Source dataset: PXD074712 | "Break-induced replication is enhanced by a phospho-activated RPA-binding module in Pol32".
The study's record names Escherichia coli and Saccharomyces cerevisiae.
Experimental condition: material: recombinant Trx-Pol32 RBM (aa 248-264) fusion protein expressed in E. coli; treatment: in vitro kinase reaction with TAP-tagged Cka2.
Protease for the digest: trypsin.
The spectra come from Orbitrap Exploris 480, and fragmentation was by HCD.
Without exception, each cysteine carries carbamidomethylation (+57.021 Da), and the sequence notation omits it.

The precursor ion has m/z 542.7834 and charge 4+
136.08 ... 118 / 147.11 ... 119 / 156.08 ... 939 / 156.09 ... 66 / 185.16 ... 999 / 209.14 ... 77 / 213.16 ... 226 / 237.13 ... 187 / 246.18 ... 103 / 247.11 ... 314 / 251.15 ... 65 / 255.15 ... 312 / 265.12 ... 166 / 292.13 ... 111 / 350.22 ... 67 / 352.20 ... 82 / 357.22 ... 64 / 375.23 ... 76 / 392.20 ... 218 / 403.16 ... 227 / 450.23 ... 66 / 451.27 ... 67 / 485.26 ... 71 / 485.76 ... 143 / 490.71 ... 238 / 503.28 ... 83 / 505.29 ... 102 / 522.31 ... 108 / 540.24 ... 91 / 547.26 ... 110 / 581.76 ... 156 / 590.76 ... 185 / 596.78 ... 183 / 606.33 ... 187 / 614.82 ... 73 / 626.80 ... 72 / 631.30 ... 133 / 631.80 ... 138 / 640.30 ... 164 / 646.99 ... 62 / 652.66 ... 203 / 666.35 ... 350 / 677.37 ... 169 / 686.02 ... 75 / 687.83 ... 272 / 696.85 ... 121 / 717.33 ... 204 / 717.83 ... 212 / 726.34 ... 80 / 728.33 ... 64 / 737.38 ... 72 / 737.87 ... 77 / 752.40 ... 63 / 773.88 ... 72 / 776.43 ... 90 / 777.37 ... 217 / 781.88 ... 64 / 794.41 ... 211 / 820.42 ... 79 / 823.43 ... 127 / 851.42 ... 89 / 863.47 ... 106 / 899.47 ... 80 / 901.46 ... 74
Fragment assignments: [(156.08, "y1 +H"), (255.15, "y2 +V"), (392.20, "y3 +H"), (505.29, "y4 +L"), (606.33, "y5 +T"), (677.37, "y6 +A"), (776.43, "y7 +V"), (863.47, "y8 +S"), (614.82, "y11^2 +HDL"), (820.42, "y14^2 +HHH"), (652.66, "y17^3 +STQ"), (213.16, "b2 +IV"), (666.35, "b6"), (596.78, "b10^2"), (696.85, "b12^2 +LS"), (781.88, "b14^2 +VA"), (237.13, "y2-H2O"), (687.83, "b12-H2O^2"), (737.38, "b13-H2O^2"), (737.87, "b13-NH3^2"), (185.16, "a2"), (251.15, "LH internal"), (352.20, "TLH internal"), (451.27, "TLHV internal"), (540.24, "QHHH internal")]
Possible sequences: {"IVSTQHHHHDLSVATLHVH": "firm"}
Elemental formula: C95H146N32O27; Calculated mass: 2167.1035 Da; Precursor mass error: +0.4 ppm; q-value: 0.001; Cleavage: one end was not made by the enzyme; Order not fixed by the main ion series: I1-V2, S3-Q5, H9-D10